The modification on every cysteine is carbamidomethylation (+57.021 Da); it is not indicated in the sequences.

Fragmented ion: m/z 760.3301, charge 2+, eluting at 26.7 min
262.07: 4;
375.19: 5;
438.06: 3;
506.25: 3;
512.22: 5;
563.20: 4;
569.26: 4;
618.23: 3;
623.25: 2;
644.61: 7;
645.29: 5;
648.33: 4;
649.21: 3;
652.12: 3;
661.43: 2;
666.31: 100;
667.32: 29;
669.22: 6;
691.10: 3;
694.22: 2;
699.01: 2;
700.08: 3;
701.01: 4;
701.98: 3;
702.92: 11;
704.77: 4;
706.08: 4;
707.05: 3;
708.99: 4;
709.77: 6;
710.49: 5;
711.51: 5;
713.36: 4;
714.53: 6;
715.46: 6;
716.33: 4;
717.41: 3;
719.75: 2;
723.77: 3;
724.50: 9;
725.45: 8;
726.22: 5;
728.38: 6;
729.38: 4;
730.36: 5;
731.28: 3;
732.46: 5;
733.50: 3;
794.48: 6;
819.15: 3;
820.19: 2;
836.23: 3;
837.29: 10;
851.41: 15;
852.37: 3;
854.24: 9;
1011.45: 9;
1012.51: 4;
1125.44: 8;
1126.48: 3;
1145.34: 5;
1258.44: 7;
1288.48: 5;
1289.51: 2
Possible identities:
1. ACYNCGQPGHLSR, very strong
Modified residues: only the fixed ones | Formula: C61H94N22O20S2 | Calculated monoisotopic mass: 1518.6456 Da | Precursor mass error: +0.0 ppm | Share of listed intensity explained: 62% | Backbone bonds with an ion: 10 of 12 | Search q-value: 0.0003 | Neutral mass: 1518.646 Da | Order not shown by the fragments: A1-C2, S12-R13
Labelled peaks: y2 (262.07); y3 (375.19); y9++ (506.25); y4 (512.22); y10++ (563.20); y5 (569.26); y6-H2O (648.33); b5-NH3 (652.12); y6 (666.31); y6 iso1 (667.32); b5 (669.22); b6 (726.22); y7 (794.48); b7-H2O (836.23); b7-NH3 (837.29); y8 (851.41); y8 iso1 (852.37); b7 (854.24); y9 (1011.45); y9 iso1 (1012.51); y10 (1125.44); y10 iso1 (1126.48); b10 (1145.34); b11 (1258.44); y11 (1288.48); y11 iso1 (1289.51)

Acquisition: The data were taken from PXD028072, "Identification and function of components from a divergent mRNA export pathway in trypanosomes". Sample source (organism): Trypanosoma cruzi Dm28c. Experimental condition: strain: Dm28c; treatment: pull-down bait TcSub2. Protein digestion was performed with trypsin. Acquisition was done on LTQ Orbitrap XL ETD. Fragment m/z values are accurate only to about 0.5.